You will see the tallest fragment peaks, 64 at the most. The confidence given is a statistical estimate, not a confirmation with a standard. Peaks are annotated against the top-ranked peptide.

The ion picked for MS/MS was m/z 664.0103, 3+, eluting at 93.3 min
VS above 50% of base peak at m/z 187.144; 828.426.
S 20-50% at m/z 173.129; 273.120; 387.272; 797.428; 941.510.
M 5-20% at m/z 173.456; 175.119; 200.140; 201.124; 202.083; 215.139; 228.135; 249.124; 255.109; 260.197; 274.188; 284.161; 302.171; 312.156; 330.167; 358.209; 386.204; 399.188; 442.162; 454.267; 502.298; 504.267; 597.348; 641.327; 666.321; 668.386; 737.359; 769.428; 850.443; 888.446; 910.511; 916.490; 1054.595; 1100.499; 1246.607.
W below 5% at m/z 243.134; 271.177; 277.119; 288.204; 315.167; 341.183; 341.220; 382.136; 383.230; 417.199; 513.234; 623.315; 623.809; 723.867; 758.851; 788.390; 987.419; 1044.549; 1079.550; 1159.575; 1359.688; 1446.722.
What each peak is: 260.197 [y2 +LK], 504.267 [y4 +ED], 641.327 [y5 +H], 769.428 [y6 +K], 916.490 [y7 +F], 1044.549 [y8 +Q], 1159.575 [y9 +D], 1246.607 [y10 +S], 623.809 [y10^2], 1359.688 [y11 +L], 1446.722 [y12 +S], 723.867 [y12^2], 788.390 [y13^2 +E], 888.446 [y15^2 +SL], 215.139 [b2 +TI], 302.171 [b3 +S], 623.315 [y5-H2O], 284.161 [b3-H2O], 187.144 [a2], 312.156 [SLE-H2O internal], 330.167 [SLE internal], 382.136 [HED internal], 417.199 [SLES internal]
What it could be:
1. TISLESLSDQFKHEDLK (0.99)
Modifications: none | Chemical formula: C87H140N22O31 | Monoisotopic mass: 1989.0055 Da | Precursor mass error: +1.8 ppm | Matched intensity: 34% | Bond coverage: 13 of 16 | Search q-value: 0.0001 | Protein's organism: Fusobacterium nucleatum | Measured neutral mass: 1989.009 Da
Likely interfering peptide: ASNLIYYDVLR, 2+, precursor 663.86. Ions: 175.119 [y1], 273.120 [b3], 288.204 [y2], 386.204 [b4], 387.272 [y3], 502.298 [y4], 828.426 [y6], 941.510 [y7], 1054.595 [y8]

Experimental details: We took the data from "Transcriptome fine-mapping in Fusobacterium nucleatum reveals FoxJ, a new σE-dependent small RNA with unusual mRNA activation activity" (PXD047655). Sample source (organism): Fusobacterium nucleatum subsp. nucleatum ATCC 23726. The sample: strain: ATCC 23726; material: cells; genome: NZ_CP028109.1. Enzyme used for proteolysis: trypsin. Which instrument and fragmentation? Orbitrap Fusion and HCD.